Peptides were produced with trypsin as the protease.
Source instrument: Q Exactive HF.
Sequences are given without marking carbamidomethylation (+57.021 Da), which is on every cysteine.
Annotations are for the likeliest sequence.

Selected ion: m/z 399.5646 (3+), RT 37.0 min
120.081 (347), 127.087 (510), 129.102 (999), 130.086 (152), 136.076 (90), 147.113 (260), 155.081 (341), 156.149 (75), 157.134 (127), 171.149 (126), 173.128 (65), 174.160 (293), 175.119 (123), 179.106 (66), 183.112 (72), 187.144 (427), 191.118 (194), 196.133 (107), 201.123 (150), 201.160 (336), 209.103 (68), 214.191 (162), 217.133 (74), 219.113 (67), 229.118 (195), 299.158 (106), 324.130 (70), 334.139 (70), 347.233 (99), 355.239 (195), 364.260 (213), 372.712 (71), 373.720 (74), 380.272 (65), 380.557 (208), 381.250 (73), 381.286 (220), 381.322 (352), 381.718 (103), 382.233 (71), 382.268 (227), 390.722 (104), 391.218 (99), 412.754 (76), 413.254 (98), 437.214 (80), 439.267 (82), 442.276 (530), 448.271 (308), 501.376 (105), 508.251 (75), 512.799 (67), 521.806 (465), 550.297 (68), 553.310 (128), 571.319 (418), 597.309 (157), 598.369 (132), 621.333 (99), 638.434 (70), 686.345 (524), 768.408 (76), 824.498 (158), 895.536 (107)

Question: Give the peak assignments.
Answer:
147.113,y1+
501.376,y4+
638.434,y5+
355.239,y6++
824.498,y7+
412.754,y7++
895.536,y8+
448.271,y8++
521.806,y9++
380.557,y10+++
155.081,b2+
129.102,y1-H2O+
130.086,y1-NH3+
439.267,y8-H2O++
512.799,y9-H2O++
127.087,a2+
324.130,int(DAH)
334.139,int(FAD)
437.214,int(DAHL)
120.081,immonium F

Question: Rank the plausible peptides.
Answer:
1. GPFADAHLLKK 99%